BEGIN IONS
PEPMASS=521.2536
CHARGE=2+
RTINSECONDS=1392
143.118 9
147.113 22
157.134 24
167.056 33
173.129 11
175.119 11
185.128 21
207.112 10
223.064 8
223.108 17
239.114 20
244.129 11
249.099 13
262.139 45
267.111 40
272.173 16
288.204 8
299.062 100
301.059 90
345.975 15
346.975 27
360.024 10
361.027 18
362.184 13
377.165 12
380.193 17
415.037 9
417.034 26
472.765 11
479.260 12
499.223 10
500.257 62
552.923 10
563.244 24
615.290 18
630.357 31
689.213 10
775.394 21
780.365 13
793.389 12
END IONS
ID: HELVWDDK 0.99
Modified residues: none
Molecular formula: C47H68N12O15
Error: -0.1 ppm
Cleavages seen: 6 of 7
Observed mass: 1040.493 Da
Order not shown by the fragments: H1-E2
Peak identities: y1+ at 147.113; y2+ at 262.139; y3+ at 377.165; y4+ at 563.244; y6+ at 775.394; b2+ at 267.111; b3+ at 380.193; b4+ at 479.260; b6+ at 780.365; y2-H2O+ at 244.129; b2-H2O+ at 249.099; b3-H2O+ at 362.184; a2+ at 239.114

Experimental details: The origin of the sample is Arabidopsis thaliana. The digest was prepared with trypsin.